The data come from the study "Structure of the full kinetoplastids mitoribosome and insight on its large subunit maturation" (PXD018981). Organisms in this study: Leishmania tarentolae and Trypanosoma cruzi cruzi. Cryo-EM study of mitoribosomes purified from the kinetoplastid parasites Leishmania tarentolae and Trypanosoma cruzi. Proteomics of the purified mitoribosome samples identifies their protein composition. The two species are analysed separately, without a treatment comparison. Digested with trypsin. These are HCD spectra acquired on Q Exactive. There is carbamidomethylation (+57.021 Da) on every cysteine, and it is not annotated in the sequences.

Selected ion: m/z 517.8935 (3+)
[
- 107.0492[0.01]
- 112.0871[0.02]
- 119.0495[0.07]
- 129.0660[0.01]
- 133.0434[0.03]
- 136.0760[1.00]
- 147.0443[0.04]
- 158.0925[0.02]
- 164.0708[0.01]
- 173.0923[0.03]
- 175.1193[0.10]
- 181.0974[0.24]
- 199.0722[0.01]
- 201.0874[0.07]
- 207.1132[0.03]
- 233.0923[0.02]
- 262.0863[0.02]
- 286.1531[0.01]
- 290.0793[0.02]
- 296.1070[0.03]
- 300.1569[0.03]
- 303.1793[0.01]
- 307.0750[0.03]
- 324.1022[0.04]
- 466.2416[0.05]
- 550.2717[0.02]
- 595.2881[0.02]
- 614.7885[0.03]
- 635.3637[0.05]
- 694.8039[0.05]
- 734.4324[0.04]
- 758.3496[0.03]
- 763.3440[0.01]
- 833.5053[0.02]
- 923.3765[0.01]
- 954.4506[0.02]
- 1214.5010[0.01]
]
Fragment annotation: 175.1193 y1 | 303.1793 y2 | 466.2416 y3 | 595.2881 y4 | 758.3496 y5 | 550.2717 y8++ | 614.7885 y9++ | 694.8039 y10++ | 324.1022 b2 | 158.0925 y1-NH3 | 286.1531 y2-NH3 | 954.4506 y7-NH3 | 296.1070 a2 | 262.0863 int(CE-CO) | 290.0793 int(CE) | 112.0871 imm. R-NH3 | 133.0434 imm. C(cam) | 136.0760 imm. Y
Assignment: YCEQGRYEYQR
Confidence in the match: very strong, 99%
Precursor mass error: +0.9 ppm
Intensity explained: 67%
Bonds covered: 8 of 10
Neutral mass: 1550.659 Da